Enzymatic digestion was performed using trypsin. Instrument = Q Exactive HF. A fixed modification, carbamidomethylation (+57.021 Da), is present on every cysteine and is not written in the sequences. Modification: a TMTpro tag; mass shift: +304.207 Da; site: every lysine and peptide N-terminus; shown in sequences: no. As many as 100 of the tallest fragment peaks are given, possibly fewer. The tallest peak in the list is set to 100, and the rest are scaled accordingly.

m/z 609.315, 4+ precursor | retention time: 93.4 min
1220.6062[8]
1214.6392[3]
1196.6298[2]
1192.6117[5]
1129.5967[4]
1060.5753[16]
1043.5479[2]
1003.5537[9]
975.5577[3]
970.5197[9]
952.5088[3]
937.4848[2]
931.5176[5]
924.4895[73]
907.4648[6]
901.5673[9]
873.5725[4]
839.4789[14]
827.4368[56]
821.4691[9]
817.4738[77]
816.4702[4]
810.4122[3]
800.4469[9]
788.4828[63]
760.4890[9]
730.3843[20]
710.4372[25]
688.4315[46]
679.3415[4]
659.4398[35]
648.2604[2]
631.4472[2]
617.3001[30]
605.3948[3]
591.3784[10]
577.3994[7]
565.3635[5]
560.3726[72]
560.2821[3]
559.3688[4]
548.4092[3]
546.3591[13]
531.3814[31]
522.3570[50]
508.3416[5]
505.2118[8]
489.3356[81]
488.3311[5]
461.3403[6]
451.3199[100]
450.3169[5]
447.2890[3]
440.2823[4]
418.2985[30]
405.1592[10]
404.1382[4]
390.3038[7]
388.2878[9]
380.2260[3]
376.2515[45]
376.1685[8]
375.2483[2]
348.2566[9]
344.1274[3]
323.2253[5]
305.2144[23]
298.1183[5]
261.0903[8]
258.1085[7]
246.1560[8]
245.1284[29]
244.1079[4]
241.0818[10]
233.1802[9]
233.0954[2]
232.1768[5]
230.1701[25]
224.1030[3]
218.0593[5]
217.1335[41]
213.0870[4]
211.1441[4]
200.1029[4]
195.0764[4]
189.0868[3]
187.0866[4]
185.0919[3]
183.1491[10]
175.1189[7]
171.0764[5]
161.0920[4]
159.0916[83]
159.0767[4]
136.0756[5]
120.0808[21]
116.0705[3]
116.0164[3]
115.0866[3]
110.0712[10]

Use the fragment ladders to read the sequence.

Precursor neutral mass is 2433.231 Da (m/z 609.315, charge state 4+).

y series from the C-terminal end, starting value H2O + H+ (19.018):
y1 451.3199: +432.3021 = K(+304.21)
y2 522.3570: +71.0371 = A
y4 710.4372: +188.0802 = perhaps G + M, or S + T (order unknown)
y5 839.4789: +129.0417 = E
y6 970.5197: +131.0408 = M
y8 1214.6392: +244.1195 = perhaps F + P, or L/I + M (order unknown)
From the final y ion to the whole peptide (MH+): 1219.60 = an unassigned stretch

b series, read from the N-terminus, starting from a proton (1.007):
b1 376.2515: +375.2442 = A with the terminal +304.21
b2 489.3356: +113.0841 = L/I
b3 560.3726: +71.0370 = A
b4 688.4315: +128.0589 = Q
b5 817.4738: +129.0423 = E
b6 1003.5537: +186.0799 = W
b7 1060.5753: +57.0216 = G
b8 1220.6062: +160.0309 = C(+57.02)

What the steps support is ALAQEWGC<244.1195>ME<188.0802>AK; they leave the rest open. Read L as L or I.

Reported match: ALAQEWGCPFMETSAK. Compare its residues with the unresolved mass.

PF accounts for the 244.1195 gap (calc. 244.121).
TS accounts for the 188.0802 gap (calc. 188.080).
The whole peptide comes to 2433.232 Da, against 2433.231 measured.

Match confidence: secure, 99%
Ions assigned:
451.3199	y1
159.0916	imm(W)
489.3356	b2
817.4738	b5
560.3726	b3
522.3570	y2
688.4315	b4
376.2515	b1
217.1335	int PF-CO
245.1284	int PF
710.4372	y4
305.2144	whole tag
120.0808	imm(F)
1060.5753	b7
839.4789	y5
591.3784	y3-H2O
405.1592	int CPF
970.5197	y6
1003.5537	b6
348.2566	a1
821.4691	y5-H2O
800.4469	b5-NH3
261.0903	int ME
376.1685	int PFM
1220.6062	b8
505.2118	int PFME
258.1085	int QE
461.3403	a2
1192.6117	a8
218.0593	int GC
171.0764	int TS-H2O
200.1029	int AQ
244.1079	int WG
161.0920	int TS-CO
404.1382	int WGC
159.0767	int SA
975.5577	a6
1214.6392	y8
952.5088	y6-H2O
189.0868	int TS
233.0954	int ME-CO
1043.5479	b7-NH3
1196.6298	y8-H2O